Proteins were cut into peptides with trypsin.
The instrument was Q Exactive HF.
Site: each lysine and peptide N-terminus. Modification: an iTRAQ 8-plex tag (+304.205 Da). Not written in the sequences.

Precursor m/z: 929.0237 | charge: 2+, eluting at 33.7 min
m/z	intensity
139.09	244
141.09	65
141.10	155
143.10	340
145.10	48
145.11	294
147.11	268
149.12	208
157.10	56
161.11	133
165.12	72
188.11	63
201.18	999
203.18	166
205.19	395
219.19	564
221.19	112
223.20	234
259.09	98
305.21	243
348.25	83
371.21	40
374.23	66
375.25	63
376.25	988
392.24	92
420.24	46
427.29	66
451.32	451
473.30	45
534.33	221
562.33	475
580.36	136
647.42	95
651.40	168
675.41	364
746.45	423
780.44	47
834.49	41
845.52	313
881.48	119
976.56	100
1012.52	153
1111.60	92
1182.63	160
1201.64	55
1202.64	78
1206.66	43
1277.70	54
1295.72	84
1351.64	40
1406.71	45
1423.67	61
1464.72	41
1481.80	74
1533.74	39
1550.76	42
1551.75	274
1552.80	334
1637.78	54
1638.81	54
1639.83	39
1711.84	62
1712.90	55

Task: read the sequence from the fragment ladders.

With a charge of 2+, the precursor at m/z 929.0237 amounts to 1856.033 Da as a neutral molecule.

y ions in order from the C-terminus, measured from water plus a proton (19.018):
y1 451.32: +432.30 = K(+304.21)
y2 580.36: +129.04 = E
y3 651.40: +71.04 = A
y4 780.44: +129.04 = E
y5 881.48: +101.04 = T
y6 1012.52: +131.04 = M
y7 1111.60: +99.08 = V
y8 1182.63: +71.03 = A
y9 1295.72: +113.09 = L/I
y10 1481.80: +186.08 = W
Last y ion to MH+: 375.24 = A with the terminal +304.21

b series read N-terminus first; origin at a proton (1.007):
b1 376.25: +375.24 = A with the terminal +304.21
b2 562.33: +186.08 = W
b3 675.41: +113.08 = L/I
b4 746.45: +71.04 = A
b5 845.52: +99.07 = V
b6 976.56: +131.04 = M
b8 1206.66: +230.10 = perhaps E + T, or M + V (order unknown)
b9 1277.70: +71.04 = A
The gap from the last b ion to the whole peptide (MH+, less water) is 561.33, which corresponds to perhaps E + K(+304.21) (order unknown)

The spectrum is assigned to AWLAVMTEAEK, calculated mass 1856.033 Da. The ladders do not distinguish L from I.

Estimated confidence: 99%
Explained peaks: tag ion at 305.21 | a1 at 348.25 | internal WLA at 371.21 | b1 at 376.25 | y1 at 451.32 | a2 at 534.33 | b2 at 562.33 | y2 at 580.36 | a3 at 647.42 | y3 at 651.40 | b3 at 675.41 | b4 at 746.45 | y4 at 780.44 | b5 at 845.52 | y5 at 881.48 | b6 at 976.56 | y6 at 1012.52 | y7 at 1111.60 | y8 at 1182.63 | b8 at 1206.66 | b9 at 1277.70 | y9 at 1295.72 | b10 at 1406.71 | y10 at 1481.80